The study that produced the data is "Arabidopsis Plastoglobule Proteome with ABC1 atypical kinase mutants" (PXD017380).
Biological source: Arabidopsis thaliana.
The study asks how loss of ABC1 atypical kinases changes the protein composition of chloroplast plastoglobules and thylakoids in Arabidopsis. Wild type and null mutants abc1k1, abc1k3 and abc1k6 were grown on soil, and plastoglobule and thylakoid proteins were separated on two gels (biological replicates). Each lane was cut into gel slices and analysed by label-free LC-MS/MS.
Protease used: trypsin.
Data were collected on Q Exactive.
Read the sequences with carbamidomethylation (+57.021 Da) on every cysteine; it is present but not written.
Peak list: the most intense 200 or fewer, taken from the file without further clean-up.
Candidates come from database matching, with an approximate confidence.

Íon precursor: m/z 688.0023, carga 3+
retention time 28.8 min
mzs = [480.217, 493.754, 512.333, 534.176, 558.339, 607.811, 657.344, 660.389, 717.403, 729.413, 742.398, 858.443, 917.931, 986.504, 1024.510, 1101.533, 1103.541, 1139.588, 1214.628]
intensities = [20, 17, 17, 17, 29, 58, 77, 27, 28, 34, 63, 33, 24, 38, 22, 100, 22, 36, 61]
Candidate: YDDNAAVVIDQEGNPKGTR
Estimated confidence: 90%
Formula: C86H136N26O33; Theoretical neutral mass: 2060.9763 Da; Intensity explained: 71%; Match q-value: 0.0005; Protein match: Large ribosomal subunit protein uL14c (rpl14, P56792); Protein positions: 79-97; Protein's organism: Arabidopsis thaliana; Precursor neutral mass: 2060.985 Da; Residues the ladder does not order: Y1-A5, A6-V7, G13-N14, P15-R19
Peak labels: 1101.533 y10, 657.344 y12 2+, 742.398 y14 2+, 1214.628 y11, 607.811 y11 2+, 986.504 y9, 729.413 y7, 858.443 y8, 558.339 y5, 493.754 y9 2+